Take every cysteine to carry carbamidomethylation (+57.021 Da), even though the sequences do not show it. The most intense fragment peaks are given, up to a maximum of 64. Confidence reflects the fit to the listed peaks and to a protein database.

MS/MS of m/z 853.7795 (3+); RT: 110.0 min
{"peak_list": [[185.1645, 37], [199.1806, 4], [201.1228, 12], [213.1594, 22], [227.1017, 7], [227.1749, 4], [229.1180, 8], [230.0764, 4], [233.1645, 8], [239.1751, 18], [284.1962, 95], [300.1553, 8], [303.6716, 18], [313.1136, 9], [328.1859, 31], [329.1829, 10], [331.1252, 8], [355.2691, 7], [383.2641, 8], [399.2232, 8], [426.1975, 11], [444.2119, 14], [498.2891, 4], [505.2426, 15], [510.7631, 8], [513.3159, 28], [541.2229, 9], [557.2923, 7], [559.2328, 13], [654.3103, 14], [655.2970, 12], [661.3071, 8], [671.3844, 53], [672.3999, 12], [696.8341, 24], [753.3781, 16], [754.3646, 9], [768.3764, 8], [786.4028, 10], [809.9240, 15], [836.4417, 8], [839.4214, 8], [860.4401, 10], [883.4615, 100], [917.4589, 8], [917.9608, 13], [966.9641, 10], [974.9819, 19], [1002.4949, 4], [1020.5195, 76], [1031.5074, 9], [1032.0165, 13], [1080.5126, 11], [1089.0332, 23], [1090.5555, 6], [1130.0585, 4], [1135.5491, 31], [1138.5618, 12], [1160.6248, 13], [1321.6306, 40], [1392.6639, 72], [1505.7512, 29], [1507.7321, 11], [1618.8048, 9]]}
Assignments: y4 513.3159, y6 +GT 671.3844, y7 +D 786.4028, y8 +P 883.4615, y9 +H 1020.5195, y9^2 510.7631, y10 +D 1135.5491, y11 +W 1321.6306, y11^2 661.3071, y12 +A 1392.6639, y12^2 696.8341, y13 +I 1505.7512, y13^2 753.3781, y14 +L 1618.8048, y14^2 809.9240, y15^2 +T 860.4401, y16^2 +N 917.4589, y17^2 +D 974.9819, y18^2 +L 1031.5074, y19^2 +D 1089.0332, y20^2 +V 1138.5618, b3 +AVL 284.1962, b4 +V 383.2641, b5 +D 498.2891, y9-H2O 1002.4949, y19-NH3^2 1080.5126, y20-NH3^2 1130.0585, a4 355.2691, int VL-CO 185.1645, int LI-CO 199.1806, int DL-CO 201.1228, int VL 213.1594, int LI 227.1749, int DL 229.1180, int DN 230.0764, int DNT-H2O 313.1136, int LVD 328.1859, int NTL 329.1829, int DNT 331.1252, y16^2 isotope 917.9608, y18^2 isotope 1032.0165
Proposed peptides:
* AVLVDLDNTLIAWDHPDGTPQLR (secure)
Molecular formula: C114H179N31O36; Calculated mass: 2558.3129 Da; Share of listed intensity explained: 79%; Backbone bonds with an ion: 16 of 22; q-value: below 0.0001; Observed mass: 2558.317 Da

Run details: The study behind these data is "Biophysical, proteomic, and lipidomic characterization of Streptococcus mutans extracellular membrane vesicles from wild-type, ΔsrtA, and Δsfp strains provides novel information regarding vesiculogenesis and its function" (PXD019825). Material from Streptococcus mutans serotype C was analysed. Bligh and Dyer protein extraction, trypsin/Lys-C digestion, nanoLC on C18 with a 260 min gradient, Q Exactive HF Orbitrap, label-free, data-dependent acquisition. Recorded for this sample: material: cytoplasmic membrane; medium: Terleckyj defined medium; genotype: wild type. Enzyme used for proteolysis: trypsin. The data come from Q Exactive HF.